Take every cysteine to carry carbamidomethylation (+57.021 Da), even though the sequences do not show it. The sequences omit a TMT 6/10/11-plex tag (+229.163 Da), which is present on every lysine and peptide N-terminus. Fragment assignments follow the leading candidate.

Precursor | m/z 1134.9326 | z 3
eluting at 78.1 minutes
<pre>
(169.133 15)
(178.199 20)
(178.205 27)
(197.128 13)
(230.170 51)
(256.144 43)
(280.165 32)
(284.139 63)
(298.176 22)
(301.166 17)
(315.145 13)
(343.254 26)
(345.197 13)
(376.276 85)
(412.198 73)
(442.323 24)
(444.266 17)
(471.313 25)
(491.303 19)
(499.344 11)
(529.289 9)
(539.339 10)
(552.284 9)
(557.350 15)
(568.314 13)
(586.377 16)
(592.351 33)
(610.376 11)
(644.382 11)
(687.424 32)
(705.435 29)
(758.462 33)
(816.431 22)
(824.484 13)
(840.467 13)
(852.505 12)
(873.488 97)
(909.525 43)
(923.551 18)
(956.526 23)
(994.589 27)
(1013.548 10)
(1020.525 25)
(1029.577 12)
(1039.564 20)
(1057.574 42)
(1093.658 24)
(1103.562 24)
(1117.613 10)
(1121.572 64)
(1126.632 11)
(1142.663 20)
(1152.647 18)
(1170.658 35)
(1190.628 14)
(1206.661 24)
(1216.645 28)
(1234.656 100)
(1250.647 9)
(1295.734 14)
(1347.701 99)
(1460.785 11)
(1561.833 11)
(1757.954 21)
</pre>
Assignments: 376.276 y1 +K | 491.303 y2 +D | 592.351 y3 +T | 705.435 y4 +L | 852.505 y5 +F | 909.525 y6 +G | 568.314 y8++ +PE | 1250.647 y9 +D | 1347.701 y10 +P | 1460.785 y11 +L | 1561.833 y12 +T | 1757.954 y14 +PV | 343.254 b1 +L | 442.323 b2 +V | 499.344 b3 +G | 586.377 b4 +S | 687.424 b5 +T | 758.462 b6 +A | 873.488 b7 +D | 1020.525 b8 +M(+15.99) | 1121.572 b9 +T | 1234.656 b10 +L | 1117.613 y8-H2O | 956.526 b8-CH4SO | 1057.574 b9-CH4SO | 1103.562 b9-H2O | 1170.658 b10-CH4SO | 1216.645 b10-H2O | 1206.661 a10 | 169.133 int(PV-CO) | 197.128 int(PV) | 256.144 int(PW-CO) | 280.165 int(PVT-H2O) | 284.139 int(PW) | 298.176 int(PVT) | 315.145 int(WQ) | 412.198 int(PWQ) | 230.170 whole tag
Hits:
#1 LVGSTADM(+15.99)TLPWQPVTLPDPEGFLTDK 99%
Modifications: oxidation on M8; Error: -2.2 ppm; Share of listed intensity explained: 76%; Bond coverage: 22 of 26; Protein's organism: Mus musculus; Residues whose order the peaks leave open: P11-Q13, P14-V15, P20-E21

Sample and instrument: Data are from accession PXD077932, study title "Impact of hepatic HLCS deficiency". Origin (species): Mus musculus. Conditions of this sample: run type: fraction series; material: liver; genotype: Hlcs floxed; time: 24 h fasted; tmt mix: eGFP-injected control and iCre-injected Hlcs liver knockout; fraction: 9. Enzyme: trypsin. The instrument was Orbitrap Fusion Lumos, and the fragmentation method was HCD.